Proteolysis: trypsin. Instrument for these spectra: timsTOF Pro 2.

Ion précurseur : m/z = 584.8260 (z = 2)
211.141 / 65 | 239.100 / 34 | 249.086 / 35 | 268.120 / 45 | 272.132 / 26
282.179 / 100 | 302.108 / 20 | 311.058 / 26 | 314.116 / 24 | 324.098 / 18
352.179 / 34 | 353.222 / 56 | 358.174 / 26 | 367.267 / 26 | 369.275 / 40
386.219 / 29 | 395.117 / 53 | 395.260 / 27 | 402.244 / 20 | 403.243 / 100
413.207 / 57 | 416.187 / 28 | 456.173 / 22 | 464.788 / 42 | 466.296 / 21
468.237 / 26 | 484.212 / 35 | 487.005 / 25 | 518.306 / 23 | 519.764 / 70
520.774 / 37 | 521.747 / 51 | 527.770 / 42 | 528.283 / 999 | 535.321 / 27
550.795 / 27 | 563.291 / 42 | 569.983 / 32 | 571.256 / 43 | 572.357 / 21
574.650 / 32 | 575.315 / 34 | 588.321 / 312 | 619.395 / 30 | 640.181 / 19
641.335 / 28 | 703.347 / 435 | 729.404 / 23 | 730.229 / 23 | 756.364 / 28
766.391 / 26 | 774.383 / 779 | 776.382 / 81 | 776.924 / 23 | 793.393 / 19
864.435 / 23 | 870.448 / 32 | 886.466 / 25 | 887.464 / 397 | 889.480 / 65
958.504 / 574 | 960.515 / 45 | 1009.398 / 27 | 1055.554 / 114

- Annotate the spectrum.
  402.244 is y3, 588.321 is y4, 703.347 is y5, 352.179 is y5²⁺, 774.383 is y6, 887.464 is y7, 958.504 is y8, 1055.554 is y9, 528.283 is y9²⁺, 211.141 is b2, 282.179 is b3, 395.260 is b4, 466.296 is b5, 272.132 is y2-NH3, 756.364 is y6-H2O, 870.448 is y7-NH3, 519.764 is y9-NH3²⁺, 367.267 is a4

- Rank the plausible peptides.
  - LPAIADWINR (confident, 99%)

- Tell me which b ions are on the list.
  b2, b3, b4 and b5.